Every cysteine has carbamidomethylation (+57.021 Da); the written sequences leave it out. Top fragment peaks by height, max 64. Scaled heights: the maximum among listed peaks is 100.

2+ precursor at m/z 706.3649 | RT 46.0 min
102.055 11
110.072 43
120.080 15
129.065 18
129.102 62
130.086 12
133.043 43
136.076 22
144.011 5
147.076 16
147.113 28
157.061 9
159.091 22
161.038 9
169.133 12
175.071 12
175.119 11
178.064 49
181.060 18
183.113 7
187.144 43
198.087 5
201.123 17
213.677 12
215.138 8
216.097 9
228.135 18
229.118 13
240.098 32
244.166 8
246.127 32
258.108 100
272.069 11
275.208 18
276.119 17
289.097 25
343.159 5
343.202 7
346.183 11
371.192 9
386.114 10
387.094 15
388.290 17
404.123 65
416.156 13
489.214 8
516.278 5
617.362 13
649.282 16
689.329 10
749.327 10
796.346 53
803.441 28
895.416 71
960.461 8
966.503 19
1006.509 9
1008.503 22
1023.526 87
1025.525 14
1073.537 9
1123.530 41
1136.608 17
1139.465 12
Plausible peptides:
- SSTIGYWNDLKK - 0.99
Modified residues: none | Chemical formula: C64H98N16O20 | Monoisotopic mass: 1410.7143 Da | Mass error: +0.6 ppm | Share of listed intensity explained: 38% | Bond coverage: 9 of 11 | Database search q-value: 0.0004 | Source protein: lysozyme (DPMN_110261, A0A9D4KBR2) | Taxon: Dreissena polymorpha | Precursor neutral mass: 1410.715 Da | Residues whose order the peaks leave open: N8-D9
Peaks accounted for:
- y1-H2O, 129.102
- y1-NH3, 130.086
- immonium Y, 136.076
- a2, 147.076
- y1, 147.113
- b2-H2O, 157.061
- immonium W, 159.091
- b2, 175.071
- b3-H2O, 258.108
- y2, 275.208
- b3, 276.119
- internal-NDL, 343.159
- b4-H2O, 371.192
- y3, 388.290
- internal-WND, 416.156
- y5, 617.362
- y6, 803.441
- y7, 966.503
- y8, 1023.526
- y9, 1136.608

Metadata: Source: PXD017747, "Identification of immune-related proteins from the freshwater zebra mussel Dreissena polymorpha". The sample was sourced from Dreissena polymorpha. Enzyme used for proteolysis: trypsin. MS instrument: Q Exactive HF.